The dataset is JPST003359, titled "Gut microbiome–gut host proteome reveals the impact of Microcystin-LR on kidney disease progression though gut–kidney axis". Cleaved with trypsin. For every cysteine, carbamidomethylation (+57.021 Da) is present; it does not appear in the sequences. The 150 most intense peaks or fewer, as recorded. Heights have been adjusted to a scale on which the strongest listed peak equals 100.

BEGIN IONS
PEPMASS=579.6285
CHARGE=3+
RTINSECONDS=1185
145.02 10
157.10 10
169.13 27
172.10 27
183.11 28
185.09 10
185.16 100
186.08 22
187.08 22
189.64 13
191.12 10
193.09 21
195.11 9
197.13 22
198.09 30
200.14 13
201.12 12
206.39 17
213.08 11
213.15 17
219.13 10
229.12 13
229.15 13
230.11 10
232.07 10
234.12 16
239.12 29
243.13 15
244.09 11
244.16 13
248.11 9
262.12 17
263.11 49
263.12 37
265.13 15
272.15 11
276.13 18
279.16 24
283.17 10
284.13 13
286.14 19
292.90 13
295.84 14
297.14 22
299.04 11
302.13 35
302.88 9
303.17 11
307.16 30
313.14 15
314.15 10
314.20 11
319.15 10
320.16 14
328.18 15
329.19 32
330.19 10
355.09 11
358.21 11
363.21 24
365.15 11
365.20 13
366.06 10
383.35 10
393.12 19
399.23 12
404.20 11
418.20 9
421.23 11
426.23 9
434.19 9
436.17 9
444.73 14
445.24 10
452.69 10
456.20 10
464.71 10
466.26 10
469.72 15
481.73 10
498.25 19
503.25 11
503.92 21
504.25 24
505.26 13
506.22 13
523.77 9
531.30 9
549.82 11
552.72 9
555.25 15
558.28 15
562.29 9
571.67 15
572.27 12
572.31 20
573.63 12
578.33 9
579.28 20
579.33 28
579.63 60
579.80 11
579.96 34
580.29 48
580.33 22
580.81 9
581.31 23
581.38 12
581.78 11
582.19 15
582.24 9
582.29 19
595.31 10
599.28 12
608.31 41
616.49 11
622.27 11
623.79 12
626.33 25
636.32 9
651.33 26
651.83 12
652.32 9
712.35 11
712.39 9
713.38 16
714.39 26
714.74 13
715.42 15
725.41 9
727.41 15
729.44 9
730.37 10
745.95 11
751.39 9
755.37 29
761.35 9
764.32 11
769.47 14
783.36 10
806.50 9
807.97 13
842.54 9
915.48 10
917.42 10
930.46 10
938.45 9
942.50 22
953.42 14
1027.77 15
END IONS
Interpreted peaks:
a2	200.14
y6++	363.21
b3	365.20
y7++	444.73
y14+++	503.92
y14+++ M+1	504.25
y9++	523.77
precursor-H2O+++	573.63
precursor+++	579.63
precursor+++ M+1	579.96
y5-H2O	608.31
y5	626.33
y12++	651.33
y12++ M+1	651.83
y6	725.41
b8-H2O	730.37
y14++	755.37
Best candidate: VQHASPAGTYVHTVNR
Posterior probability: 0.90
Mods: none; Chemical formula: C75H117N25O23; Theoretical neutral mass: 1735.8754 Da; Explained intensity: 16%; Bonds covered: 7 of 15; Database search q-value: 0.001; Observed mass: 1735.864 Da; Order not fixed by the main ion series: V1-Q2, S5-A7, G8-T9, H12-R16